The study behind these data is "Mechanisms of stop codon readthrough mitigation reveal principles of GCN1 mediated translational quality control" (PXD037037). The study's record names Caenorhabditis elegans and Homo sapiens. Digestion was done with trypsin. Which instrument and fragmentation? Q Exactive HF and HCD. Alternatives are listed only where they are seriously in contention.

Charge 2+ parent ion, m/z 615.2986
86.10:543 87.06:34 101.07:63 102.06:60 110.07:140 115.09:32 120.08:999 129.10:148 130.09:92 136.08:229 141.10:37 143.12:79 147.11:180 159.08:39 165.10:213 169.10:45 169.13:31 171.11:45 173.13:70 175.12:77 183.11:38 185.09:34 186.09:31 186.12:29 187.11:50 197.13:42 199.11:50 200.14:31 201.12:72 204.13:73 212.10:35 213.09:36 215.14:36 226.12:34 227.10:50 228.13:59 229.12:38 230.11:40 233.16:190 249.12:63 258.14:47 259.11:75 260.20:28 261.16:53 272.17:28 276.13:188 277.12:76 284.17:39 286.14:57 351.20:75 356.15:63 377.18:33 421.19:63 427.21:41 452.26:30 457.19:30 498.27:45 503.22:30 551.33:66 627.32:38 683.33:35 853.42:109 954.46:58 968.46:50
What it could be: {"FQTPEEFFGK": 0.99}
Modified residues: none | Elemental formula: C59H80N12O17 | Monoisotopic mass: 1228.5764 Da | Precursor error: +5.0 ppm | Intensity explained: 45% | Neutral mass: 1228.583 Da
Ions assigned:
m/z 101.07: Imm-Q
m/z 102.06: Imm-E
m/z 120.08: Imm-F
m/z 129.10: y1-18
m/z 130.09: y1-17
m/z 147.11: y1
m/z 186.12: y2-18
m/z 187.11: y2-17
m/z 204.13: y2
m/z 259.11: b2-17
m/z 276.13: b2
m/z 351.20: y3
m/z 356.15: internal PEE
m/z 377.18: b3
m/z 427.21: y7^2
m/z 457.19: internal TPEE
m/z 498.27: y4
m/z 503.22: internal PEEF
m/z 627.32: y5
m/z 853.42: y7
m/z 954.46: y8